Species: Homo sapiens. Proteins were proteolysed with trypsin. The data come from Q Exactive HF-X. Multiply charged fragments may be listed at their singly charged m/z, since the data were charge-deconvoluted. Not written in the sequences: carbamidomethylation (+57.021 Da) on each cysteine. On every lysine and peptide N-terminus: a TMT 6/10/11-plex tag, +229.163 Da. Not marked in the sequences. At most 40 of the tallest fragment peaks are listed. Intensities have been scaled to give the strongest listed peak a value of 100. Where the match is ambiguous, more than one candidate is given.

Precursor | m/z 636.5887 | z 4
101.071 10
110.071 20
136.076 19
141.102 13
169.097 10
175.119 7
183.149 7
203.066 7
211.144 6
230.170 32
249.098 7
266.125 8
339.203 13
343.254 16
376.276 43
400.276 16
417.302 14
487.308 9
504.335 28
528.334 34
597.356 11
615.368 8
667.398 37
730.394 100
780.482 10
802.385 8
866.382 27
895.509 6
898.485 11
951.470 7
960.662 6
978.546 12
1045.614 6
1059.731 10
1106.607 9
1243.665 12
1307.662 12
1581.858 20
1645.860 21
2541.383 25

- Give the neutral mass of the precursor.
  Result 2542.326 Da; calc: (m/z − 1.00728) × 4.

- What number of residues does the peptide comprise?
  Peptide length = 18 residues.

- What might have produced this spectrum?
  LGQSDPAPLQHQM(ox)DIYQK
Confidence: 99%
Alternative assignments: -

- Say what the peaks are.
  {"101.071": "imm Q", "110.071": "imm H", "136.076": "imm Y", "141.102": "PA-CO internal", "169.097": "PA internal", "183.149": "PL-CO internal", "203.066": "SD internal", "211.144": "PL internal", "230.170": "whole tag", "266.125": "QH internal", "339.203": "PLQ internal", "343.254": "b1", "376.276": "y1", "400.276": "b2", "487.308": "y2-NH3", "504.335": "y2", "528.334": "b3", "597.356": "b4-H2O", "615.368": "b4", "667.398": "y3", "730.394": "b5", "780.482": "y4", "895.509": "y5", "898.485": "b7", "978.546": "y6-CH4SO", "1106.607": "y7-CH4SO", "1243.665": "y8-CH4SO", "1307.662": "y8", "1581.858": "y11-CH4SO", "1645.860": "y11"}

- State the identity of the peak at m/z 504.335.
  You are looking at y2 at m/z 504.335, which corresponds to the last 2 residues (QK), charge 1+.

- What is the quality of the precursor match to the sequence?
  The calculated m/z comes out at 636.5887, for an error of +0.1 ppm.